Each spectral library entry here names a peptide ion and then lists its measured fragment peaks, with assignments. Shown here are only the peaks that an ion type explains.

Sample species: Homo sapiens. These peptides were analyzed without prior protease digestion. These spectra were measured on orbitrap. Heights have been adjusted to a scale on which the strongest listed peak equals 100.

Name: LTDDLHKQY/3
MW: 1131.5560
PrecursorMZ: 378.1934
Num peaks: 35
84.045 8 imm. Q-NH3
84.081 9 imm. K-NH3
86.097 100 imm. L/I
88.040 2 imm. D
101.071 6 imm. Q
110.071 20 imm. H
136.076 31 imm. Y
182.081 11 y1
187.144 8 a2
189.087 7 internal-TD-CO
199.071 2 internal-TD-H2O
215.139 2 b2
217.082 11 internal-TD
251.151 4 internal-LH
266.161 13 internal-HK
288.150 2 y4++
292.130 5 y2-H2O
293.113 5 y2-NH3
310.139 3 y2
332.109 12 internal-TDD
344.692 4 y5++
366.177 5 internal-DLH
394.219 3 internal-HKQ
402.204 4 y6++
438.233 9 y3
451.205 3 y7-NH3++
481.202 4 internal-DDLH
494.274 5 internal-DLHK
501.730 4 y8-NH3++
507.304 3 internal-LHKQ
575.290 15 y4
688.373 4 y5
803.405 6 y6
918.429 13 y7
1019.480 18 y8
Est. probability: 99%

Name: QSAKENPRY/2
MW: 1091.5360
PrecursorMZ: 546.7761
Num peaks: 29
84.045 7 imm. E-H2O
84.081 26 imm. K-NH3
101.071 9 a1
112.087 2 imm. R-NH3
136.075 6 imm. Y
182.081 4 y1
188.103 7 a2
198.087 22 b2-H2O
200.139 12 internal-AK
216.098 11 b2
269.123 9 b3-H2O
287.134 5 b3
395.199 4 y6-NH3++
398.207 3 b4-NH3
435.235 40 y3
447.231 8 b8-H2O++
447.725 13 b8-NH3++
456.239 23 b8++
527.245 9 b5-NH3
532.249 4 y4-NH3
549.277 56 y4
640.301 2 b6-H2O
641.289 6 b6-NH3
660.303 4 y5-H2O
678.317 100 y5
806.413 54 y6
877.445 67 y7
964.474 37 y8
1092.542 34 p
Est. probability: 99%

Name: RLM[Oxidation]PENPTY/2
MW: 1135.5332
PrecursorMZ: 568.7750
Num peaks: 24
84.044 5 imm. E-H2O
86.097 21 imm. L/I
87.056 4 imm. N
112.087 1 imm. R-NH3
136.076 26 imm. Y
171.113 16 internal-PT-CO
182.081 19 y1
199.107 10 internal-PT
283.129 4 y2
322.165 2 b5++
341.146 9 internal-PEN
353.230 2 b3-CH4SO
362.170 4 y3-H2O
379.186 2 b6++
380.182 8 y3
417.227 31 b3
478.239 2 b8++
579.324 6 b5-CH4SO
643.321 17 b5
693.366 28 b6-CH4SO
729.371 6 a6
740.338 7 b6-NH3
757.365 100 b6
891.467 2 b8-CH4SO
Est. probability: 99%

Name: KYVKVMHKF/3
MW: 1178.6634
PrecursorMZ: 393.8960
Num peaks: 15
84.081 100 imm. K-NH3
110.071 7 imm. H
120.081 20 imm. F
136.076 12 imm. Y
166.086 5 y1
275.139 3 b2-NH3
294.181 3 y2
374.208 1 b3-NH3
388.221 4 p-NH3+++
391.234 2 b3
431.239 3 y3
443.752 2 b7++
562.283 2 y4
661.346 3 y5
789.442 5 y6
Est. probability: 99%

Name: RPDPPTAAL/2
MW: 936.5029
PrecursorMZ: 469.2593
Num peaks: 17
74.061 6 imm. T
86.097 100 imm. L/I
115.087 3 internal-AA-CO
132.102 34 y1
143.081 8 internal-AA
203.139 19 y2
254.161 9 b2
369.188 52 b3
466.239 4 b4
563.301 3 b5
646.331 34 b6-H2O
664.339 13 b6
707.382 10 a7
717.365 17 b7-H2O
735.378 37 b7
778.423 6 a8
806.412 20 b8
Est. probability: 99%